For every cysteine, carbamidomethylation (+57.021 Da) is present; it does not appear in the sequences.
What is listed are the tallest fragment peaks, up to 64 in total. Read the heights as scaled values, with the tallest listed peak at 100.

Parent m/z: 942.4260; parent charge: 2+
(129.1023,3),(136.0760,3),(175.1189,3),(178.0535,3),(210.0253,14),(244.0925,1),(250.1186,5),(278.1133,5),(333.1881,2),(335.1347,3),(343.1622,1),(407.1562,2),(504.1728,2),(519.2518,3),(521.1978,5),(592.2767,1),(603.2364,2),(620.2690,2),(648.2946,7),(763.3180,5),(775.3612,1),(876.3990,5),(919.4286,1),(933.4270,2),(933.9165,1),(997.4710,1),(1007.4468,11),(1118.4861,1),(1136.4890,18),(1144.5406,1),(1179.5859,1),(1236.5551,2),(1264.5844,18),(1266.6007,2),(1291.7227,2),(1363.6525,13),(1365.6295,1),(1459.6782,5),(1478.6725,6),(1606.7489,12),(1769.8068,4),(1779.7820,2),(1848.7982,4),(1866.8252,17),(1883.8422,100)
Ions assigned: 1883.84 is precursor, 1264.58 is y11, 1136.49 is y10, 1363.65 is y12, 1606.75 is y15, 1007.45 is y9, 648.29 is y6, 1478.67 is y13, 763.32 is y7, 278.11 is b2, 250.12 is a2, 876.40 is y8, 521.20 is b5, 1769.81 is y16, 335.13 is b3, 519.25 is y5, 136.08 is Imm-Y, 175.12 is y1, 504.17 is b5-17, 333.19 is y3, 933.43 is precursor-18^2, 603.24 is b6-17, 620.27 is b6, 1236.56 is b11, 407.16 is int YGAD, 592.28 is a6, 1118.49 is y10-18, 933.92 is precursor-17^2, 343.16 is int GADV, 244.09 is int GAD, 775.36 is y14^2
Ranked matches:
* NYGADVKEMIDEGESAR (secure, 99%)
Chemical formula: C77H122N22O31S; Monoisotopic mass: 1882.8367 Da; Precursor mass error: +0.4 ppm; Observed mass: 1882.837 Da; Order not fixed by the main ion series: G13-E14, S15-A16

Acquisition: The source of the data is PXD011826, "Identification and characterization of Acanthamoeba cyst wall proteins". Source species: Acanthamoeba castellanii str. Neff. Experimental condition: strain: Neff; material: purified mature cyst walls. Protease used: trypsin.